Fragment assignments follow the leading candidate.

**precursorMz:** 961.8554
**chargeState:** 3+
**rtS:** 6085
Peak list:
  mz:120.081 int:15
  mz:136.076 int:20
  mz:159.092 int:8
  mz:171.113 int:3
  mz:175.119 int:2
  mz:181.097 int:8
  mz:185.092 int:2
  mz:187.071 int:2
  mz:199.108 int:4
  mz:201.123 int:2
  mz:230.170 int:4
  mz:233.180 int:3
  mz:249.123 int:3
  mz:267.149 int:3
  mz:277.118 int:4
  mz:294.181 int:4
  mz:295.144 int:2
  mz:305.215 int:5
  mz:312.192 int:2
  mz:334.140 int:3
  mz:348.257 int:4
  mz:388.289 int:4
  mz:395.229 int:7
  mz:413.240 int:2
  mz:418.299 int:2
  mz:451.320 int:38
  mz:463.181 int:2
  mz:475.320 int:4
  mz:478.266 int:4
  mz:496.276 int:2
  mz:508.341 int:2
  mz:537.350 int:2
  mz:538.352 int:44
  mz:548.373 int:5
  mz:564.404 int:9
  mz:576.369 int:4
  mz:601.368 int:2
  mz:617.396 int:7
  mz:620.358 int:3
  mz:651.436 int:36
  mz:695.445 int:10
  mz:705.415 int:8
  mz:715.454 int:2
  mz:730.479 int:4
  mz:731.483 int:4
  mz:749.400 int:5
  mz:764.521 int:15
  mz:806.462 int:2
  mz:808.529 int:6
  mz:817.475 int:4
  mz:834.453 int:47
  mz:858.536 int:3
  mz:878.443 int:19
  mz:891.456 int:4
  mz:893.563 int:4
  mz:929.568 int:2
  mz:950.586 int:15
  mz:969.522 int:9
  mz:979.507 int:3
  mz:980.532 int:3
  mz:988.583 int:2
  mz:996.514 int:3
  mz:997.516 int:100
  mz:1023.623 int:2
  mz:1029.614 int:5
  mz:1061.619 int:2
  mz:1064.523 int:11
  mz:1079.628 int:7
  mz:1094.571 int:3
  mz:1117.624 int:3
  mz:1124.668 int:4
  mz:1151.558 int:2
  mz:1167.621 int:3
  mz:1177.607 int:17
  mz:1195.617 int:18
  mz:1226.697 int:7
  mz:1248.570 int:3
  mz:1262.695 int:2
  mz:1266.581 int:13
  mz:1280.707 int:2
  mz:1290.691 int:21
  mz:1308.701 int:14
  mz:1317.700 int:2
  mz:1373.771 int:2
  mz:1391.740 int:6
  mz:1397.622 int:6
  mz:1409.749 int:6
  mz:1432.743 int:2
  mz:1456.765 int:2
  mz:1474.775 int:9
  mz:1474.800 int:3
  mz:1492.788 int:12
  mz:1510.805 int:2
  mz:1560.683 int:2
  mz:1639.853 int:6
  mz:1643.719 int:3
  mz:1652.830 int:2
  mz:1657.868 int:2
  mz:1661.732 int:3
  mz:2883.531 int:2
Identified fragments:
  451.320 y1
  538.352 y2
  651.436 y3
  764.521 y4
  893.563 y5
  950.586 y6
  1079.628 y7
  1226.697 y8
  1373.771 y9
  1474.800 y10
  475.320 b2
  576.369 b3
  705.415 b4
  834.453 b5
  997.516 b6
  1094.571 b7
  1195.617 b8
  1308.701 b9
  1409.749 b10
  1510.805 b11
  1657.868 b12
  1061.619 y7-H2O
  979.507 b6-H2O
  1177.607 b8-H2O
  1290.691 b9-H2O
  1391.740 b10-H2O
  1492.788 b11-H2O
  1639.853 b12-H2O
  548.373 a3
  806.462 a5
  969.522 a6
  1167.621 a8
  1280.707 a9
  171.113 internal PT-CO
  181.097 internal PT-H2O
  187.071 internal EG
  199.108 internal PT
  201.123 internal IS
  249.123 internal TF
  267.149 internal FF-CO
  277.118 internal FE
  294.181 internal PTL-H2O
  295.144 internal FF
  312.192 internal PTL
  334.140 internal FEG
  413.240 internal PTLT
  463.181 internal FEGE
  120.081 Imm-F
  136.076 Imm-Y
  305.215 whole tag
Sequence: (+304.21)-GLTEEYPTLTTFFEGEIISK(+304.21)
Assignment confidence: 99%
Alternative assignments: none
Calculated mass: 2882.5450 Da
Share of listed intensity explained: 72%
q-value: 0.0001
Protein: GID4 protein (Gid4, B5DFJ9)
Measured neutral mass: 2882.544 Da
Likely also present: (+304.21)-SEVEEWSDMYTVTSQLMLK(+304.21), charge 3, m/z 962.16; its peaks: y2 564.404, b3 620.358, y3 695.445, b4 749.400, y4 808.529, b5 878.443, y6 1023.623, b6 1064.523, y7 1124.668, b7 1151.558, b8 1266.581, b9 1397.622, b10 1560.683, b11 1661.732

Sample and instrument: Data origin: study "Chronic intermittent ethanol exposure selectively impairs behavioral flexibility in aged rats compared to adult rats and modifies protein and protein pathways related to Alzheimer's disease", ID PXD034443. The origin of the sample is Rattus norvegicus. The sample: material: hippocampus; time: aged (70 weeks old at start); tmt mix: ethanol gavage and water gavage rats; fraction: 3. Protein digestion was performed with trypsin. Data acquired on Q Exactive HF.